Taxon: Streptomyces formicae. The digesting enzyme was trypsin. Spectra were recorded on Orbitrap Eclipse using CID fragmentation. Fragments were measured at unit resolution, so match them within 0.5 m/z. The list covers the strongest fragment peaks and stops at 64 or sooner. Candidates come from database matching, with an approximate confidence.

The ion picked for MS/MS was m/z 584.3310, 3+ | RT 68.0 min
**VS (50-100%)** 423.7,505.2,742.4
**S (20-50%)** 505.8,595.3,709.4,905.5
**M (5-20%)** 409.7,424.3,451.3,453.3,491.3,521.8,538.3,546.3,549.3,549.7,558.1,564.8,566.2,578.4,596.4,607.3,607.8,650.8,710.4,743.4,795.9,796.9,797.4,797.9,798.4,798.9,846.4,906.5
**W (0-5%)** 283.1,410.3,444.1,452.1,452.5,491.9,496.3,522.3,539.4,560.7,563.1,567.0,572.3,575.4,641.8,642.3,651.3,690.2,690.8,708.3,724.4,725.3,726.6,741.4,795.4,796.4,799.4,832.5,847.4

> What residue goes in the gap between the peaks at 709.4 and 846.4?
The step is 137.0; histidine (H) has residue mass 137.1 and matches it.

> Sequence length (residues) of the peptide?
Length: 10 residues.

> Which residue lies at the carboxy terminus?
K = lysine.

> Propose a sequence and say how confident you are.
[+304.2071]-GALYHYFGSK[+304.2071] (confidence 99%)

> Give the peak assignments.
y1: 451.3
y2: 538.3
y3: 595.3
y4: 742.4
y5: 905.5
y5++: 453.3
y6++: 521.8
b3: 546.3
b4: 709.4
b5: 846.4
b5++: 423.7
b6++: 505.2
b8++: 607.3
y4-H2O: 724.4
y2 isotope: 539.4
y3 isotope: 596.4
b4 isotope: 710.4
y4 isotope: 743.4
b5 isotope: 847.4
y5 isotope: 906.5

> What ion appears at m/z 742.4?
m/z 742.4, ion y4, the last 4 residues (FGSK), charge 1+.